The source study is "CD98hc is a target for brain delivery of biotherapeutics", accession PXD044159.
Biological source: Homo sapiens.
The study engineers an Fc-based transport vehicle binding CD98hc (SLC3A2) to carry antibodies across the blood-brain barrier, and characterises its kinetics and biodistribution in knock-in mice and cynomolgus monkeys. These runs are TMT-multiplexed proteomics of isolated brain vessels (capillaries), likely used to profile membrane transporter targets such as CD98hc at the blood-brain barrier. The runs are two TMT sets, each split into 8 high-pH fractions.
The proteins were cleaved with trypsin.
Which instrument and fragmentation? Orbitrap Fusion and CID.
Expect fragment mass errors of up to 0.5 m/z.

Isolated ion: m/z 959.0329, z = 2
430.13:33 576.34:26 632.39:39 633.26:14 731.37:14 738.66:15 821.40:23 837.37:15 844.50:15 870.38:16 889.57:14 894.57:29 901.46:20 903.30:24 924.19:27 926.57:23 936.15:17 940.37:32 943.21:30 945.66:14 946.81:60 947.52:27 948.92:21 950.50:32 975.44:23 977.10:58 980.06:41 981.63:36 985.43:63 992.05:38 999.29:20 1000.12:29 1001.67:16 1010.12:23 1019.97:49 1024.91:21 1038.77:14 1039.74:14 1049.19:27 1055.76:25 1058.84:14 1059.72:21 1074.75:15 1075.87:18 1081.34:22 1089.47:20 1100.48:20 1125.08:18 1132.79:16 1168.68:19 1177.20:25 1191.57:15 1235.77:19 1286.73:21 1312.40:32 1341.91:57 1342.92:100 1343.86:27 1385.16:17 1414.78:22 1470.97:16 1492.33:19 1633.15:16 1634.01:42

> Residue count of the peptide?
15 residues in total.

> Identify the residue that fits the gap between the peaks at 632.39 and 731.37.
The gap is 98.98, which matches valine (V), residue mass 99.07.

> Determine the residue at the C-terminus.
It is lysine (K).

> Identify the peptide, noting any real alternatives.
HFYQPIWTLVGAGAK(+229.16), probability 99%

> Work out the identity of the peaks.
  632.39 y5
  731.37 y6 +V
  844.50 y7 +L
  945.66 y8 +T
  1341.91 y11 +PIW
  1633.15 y13 +YQ
  576.34 b4
  1342.92 b11
  1470.97 b13 +AG
  430.13 b3-H2O
  1168.68 b9-H2O
  950.50 parent-H2O++
  633.26 y5 iso1
  1343.86 b11 iso1

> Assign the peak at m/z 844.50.
That's y7 at m/z 844.50, in other words the last 7 residues (LVGAGAK), charge 1+.

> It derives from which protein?
Sulfide:quinone oxidoreductase, mitochondrial (SQOR, Q9Y6N5), residues 80 to 94.